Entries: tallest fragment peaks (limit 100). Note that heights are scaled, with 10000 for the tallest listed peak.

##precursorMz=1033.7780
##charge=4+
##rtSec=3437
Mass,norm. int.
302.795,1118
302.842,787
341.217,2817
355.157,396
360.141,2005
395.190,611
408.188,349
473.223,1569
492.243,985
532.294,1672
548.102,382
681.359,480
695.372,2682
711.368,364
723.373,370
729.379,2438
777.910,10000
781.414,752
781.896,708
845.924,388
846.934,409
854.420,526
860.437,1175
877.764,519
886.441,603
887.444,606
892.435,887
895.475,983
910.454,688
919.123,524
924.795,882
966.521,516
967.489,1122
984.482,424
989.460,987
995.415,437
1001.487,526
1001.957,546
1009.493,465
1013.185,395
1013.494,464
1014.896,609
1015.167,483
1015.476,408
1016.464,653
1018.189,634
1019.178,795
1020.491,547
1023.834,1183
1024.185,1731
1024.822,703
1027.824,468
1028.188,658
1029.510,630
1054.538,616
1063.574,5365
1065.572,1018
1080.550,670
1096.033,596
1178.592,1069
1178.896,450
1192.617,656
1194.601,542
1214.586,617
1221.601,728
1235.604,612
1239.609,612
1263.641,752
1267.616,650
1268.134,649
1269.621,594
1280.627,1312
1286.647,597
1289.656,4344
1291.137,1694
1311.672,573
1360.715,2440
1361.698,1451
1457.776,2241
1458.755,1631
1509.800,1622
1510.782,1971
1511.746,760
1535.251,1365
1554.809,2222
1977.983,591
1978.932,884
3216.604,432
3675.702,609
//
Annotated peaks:
m/z 341.217: y3 +PPK
m/z 695.372: y6 +PQE
m/z 895.475: y8 +SL
m/z 966.521: y9 +A
m/z 1063.574: y10 +P
m/z 532.294: y10(2+)
m/z 1192.617: y11 +E
m/z 1263.641: y12 +A
m/z 1360.715: y13 +P
m/z 1457.776: y14 +P
m/z 729.379: y14(2+)
m/z 1554.809: y15 +P
m/z 777.910: y15(2+)
m/z 1221.601: y23(2+)
m/z 360.141: b3 +TEE
m/z 473.223: b4 +L
m/z 1054.538: b9
m/z 1311.672: b11 +EK
m/z 781.414: b13(2+) +HL
m/z 845.924: b14(2+) +E
m/z 910.454: b15(2+) +E
m/z 1096.033: b18(2+) +LEE
m/z 1289.656: b22(2+)
m/z 892.435: b23(3+) +P
m/z 924.795: b24(3+) +P
m/z 1535.251: b27(2+) +PAE
m/z 1023.834: b27(3+)
m/z 1194.601: b20-H2O(2+)
m/z 1280.627: b22-H2O(2+)
m/z 1029.510: parent-NH3(4+)
m/z 355.157: internal PQE
m/z 395.190: internal PPAE
m/z 492.243: internal PPPAE
m/z 711.368: internal PQVEEK
First choice: TEELKPQVEEKHLEELEEKSATPPPAEPASLPQEPPK
Posterior probability: 0.99
Calculated mass: 4131.0900 Da | Precursor mass error: -1.7 ppm | Matched intensity: 58% | Taxon: Mus musculus | Neutral mass: 4131.083 Da

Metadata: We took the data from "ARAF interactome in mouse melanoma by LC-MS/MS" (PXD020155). Sample: Mus musculus. Conditions of this sample: strain: NRAS-mutated mouse melanoma cells; material: cultured melanoma cells; medium: HAM F-12 with 10% fetal bovine serum; extract: anti-ARAF immunoprecipitation, on-bead tryptic digest. Digestion: trypsin. Acquisition: HCD on Q Exactive HF-X.